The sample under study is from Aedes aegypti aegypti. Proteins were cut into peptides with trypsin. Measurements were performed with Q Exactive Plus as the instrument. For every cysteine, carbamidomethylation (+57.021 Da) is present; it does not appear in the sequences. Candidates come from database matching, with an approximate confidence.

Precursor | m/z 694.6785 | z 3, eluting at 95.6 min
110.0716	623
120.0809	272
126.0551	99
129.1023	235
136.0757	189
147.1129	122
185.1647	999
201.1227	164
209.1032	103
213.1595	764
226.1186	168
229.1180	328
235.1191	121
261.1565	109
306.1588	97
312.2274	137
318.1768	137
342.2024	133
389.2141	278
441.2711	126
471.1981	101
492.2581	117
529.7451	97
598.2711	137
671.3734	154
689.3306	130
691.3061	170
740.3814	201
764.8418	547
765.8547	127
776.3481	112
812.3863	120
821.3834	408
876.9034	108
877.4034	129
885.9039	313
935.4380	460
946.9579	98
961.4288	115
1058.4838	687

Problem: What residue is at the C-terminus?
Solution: K = lysine.

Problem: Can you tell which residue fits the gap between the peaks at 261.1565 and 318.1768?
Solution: Here the gap is 57.0203, a match for glycine (G) with its residue mass of 57.0215.

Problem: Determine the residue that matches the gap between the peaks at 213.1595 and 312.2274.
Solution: Gap of 99.0679 observed, consistent with residue mass 99.0684 for valine (V).

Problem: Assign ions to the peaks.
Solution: 110.0716 -> Imm-H, 120.0809 -> Imm-F, 129.1023 -> y1-H2O, 147.1129 -> y1, 185.1647 -> a2, 201.1227 -> VE-CO internal, 213.1595 -> b2, 229.1180 -> VE internal, 235.1191 -> HP internal, 261.1565 -> y3, 312.2274 -> b3, 318.1768 -> y4, 342.2024 -> VEI internal, 389.2141 -> y5, 441.2711 -> b4, 471.1981 -> FADH internal, 529.7451 -> y13 2+, 598.2711 -> y14 2+, 691.3061 -> y16 2+, 764.8418 -> y17 2+, 776.3481 -> y10, 821.3834 -> y18 2+, 876.9034 -> y19-H2O 2+, 877.4034 -> y19-H2O 2+ isotope, 885.9039 -> y19 2+, 935.4380 -> y20 2+, 961.4288 -> y12, 1058.4838 -> y13

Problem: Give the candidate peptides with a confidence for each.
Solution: LVVEIFADHPGQSGGADAGGGK - firm, 99%

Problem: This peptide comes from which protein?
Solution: Myosin heavy chain (5566990, A0A6I8U458), residues 617 to 638 (shared; other genes: 1).

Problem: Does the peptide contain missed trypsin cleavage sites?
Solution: There are none.

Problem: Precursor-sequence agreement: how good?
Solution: The theoretical m/z is 694.6799, which gives an error of -2.0 ppm.